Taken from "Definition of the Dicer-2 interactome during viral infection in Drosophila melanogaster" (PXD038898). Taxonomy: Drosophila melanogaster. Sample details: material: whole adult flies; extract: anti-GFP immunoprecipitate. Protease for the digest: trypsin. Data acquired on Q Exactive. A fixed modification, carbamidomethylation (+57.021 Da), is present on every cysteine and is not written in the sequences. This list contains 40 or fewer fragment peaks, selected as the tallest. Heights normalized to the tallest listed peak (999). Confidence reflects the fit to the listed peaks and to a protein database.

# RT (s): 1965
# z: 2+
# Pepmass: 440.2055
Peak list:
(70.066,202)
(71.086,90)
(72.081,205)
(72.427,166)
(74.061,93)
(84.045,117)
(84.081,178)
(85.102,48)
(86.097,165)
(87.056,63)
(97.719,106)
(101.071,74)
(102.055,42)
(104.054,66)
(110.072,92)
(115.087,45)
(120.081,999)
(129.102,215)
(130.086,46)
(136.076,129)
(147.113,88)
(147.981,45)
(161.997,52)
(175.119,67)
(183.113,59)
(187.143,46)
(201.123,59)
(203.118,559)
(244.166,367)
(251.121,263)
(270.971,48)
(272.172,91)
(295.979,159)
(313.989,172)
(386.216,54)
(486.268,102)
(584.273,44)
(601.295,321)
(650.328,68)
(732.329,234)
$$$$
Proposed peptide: FMDNQPK 99%
Modified residues: none; Matched intensity: 56%; Backbone bonds with an ion: 5 of 6; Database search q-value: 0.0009; Neutral mass: 878.396 Da; Stretches of unproven order: N4-Q5
Peaks accounted for: {"imm F": 120.08, "y2": 244.17, "y5": 601.30, "a2": 251.12, "y6": 732.33, "y1-H2O": 129.10, "imm P": 70.07, "imm K-NH3": 84.08, "imm Q-NH3": 84.05, "y4": 486.27, "y1": 147.11, "imm Q": 101.07, "imm M": 104.05, "imm N": 87.06, "y1-NH3": 130.09, "y5-NH3": 584.27}